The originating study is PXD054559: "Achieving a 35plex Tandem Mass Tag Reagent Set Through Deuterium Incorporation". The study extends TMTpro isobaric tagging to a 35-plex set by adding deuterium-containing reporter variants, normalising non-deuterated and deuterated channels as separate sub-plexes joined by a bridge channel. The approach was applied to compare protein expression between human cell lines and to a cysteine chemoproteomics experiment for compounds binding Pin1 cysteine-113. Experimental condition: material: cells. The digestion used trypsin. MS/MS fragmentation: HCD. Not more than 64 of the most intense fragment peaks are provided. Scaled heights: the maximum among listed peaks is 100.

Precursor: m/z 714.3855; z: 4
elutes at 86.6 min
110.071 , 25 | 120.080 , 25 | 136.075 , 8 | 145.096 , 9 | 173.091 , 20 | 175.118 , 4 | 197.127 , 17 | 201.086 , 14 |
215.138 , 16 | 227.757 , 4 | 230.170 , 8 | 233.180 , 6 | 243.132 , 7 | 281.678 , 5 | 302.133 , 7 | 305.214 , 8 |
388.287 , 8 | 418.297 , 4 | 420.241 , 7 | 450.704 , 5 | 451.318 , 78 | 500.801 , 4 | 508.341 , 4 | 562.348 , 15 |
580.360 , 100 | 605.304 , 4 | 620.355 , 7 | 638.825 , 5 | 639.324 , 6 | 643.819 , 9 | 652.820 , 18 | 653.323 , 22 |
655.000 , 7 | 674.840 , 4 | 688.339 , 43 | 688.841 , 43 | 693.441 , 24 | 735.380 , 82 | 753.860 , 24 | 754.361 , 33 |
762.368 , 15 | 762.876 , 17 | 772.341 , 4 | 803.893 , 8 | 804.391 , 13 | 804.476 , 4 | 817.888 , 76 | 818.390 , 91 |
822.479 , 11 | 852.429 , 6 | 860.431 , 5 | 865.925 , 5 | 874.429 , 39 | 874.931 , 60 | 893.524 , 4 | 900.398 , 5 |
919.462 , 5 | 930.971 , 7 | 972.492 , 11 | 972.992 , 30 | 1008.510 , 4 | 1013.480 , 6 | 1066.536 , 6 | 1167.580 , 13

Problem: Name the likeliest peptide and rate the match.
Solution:
1) [+304.2071]-DSLDPSFTHAMQLLTAEIEK[+304.2071] (prob. 0.99)

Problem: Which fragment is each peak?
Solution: {"451.318": "y1", "580.360": "y2", "693.441": "y3", "822.479": "y4", "893.524": "y5", "420.241": "b1", "620.355": "b3", "735.380": "b4", "919.462": "b6", "1066.536": "b7", "1167.580": "b8", "652.820": "b9²⁺", "688.339": "b10²⁺", "753.860": "b11²⁺", "817.888": "b12²⁺", "874.429": "b13²⁺", "930.971": "b14²⁺", "562.348": "y2-H2O", "281.678": "y2-H2O²⁺", "804.476": "y4-H2O", "643.819": "b9-H2O²⁺", "865.925": "b13-NH3²⁺", "972.492": "b15-H2O²⁺", "972.992": "b15-NH3²⁺", "1008.510": "b16-NH3²⁺", "145.096": "int(TA-CO)", "173.091": "int(TA)", "197.127": "int(LT-H2O)", "201.086": "int(AE)", "215.138": "int(LT)", "243.132": "int(EI)", "302.133": "int(TAE)", "110.071": "immonium H", "120.080": "immonium F", "305.214": "intact tag", "653.323": "b9²⁺ 13C", "688.841": "b10²⁺ 13C", "754.361": "b11²⁺ 13C", "818.390": "b12²⁺ 13C", "874.931": "b13²⁺ 13C"}

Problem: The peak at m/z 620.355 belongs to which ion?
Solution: The ion at m/z 620.355 is b3, corresponding to the first 3 residues (DSL), charge 1+.

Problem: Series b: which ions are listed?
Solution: b1, b3, b4, b6, b7, b8, b9, b10, b11, b12, b13 and b14.

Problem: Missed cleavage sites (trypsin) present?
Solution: No site was missed.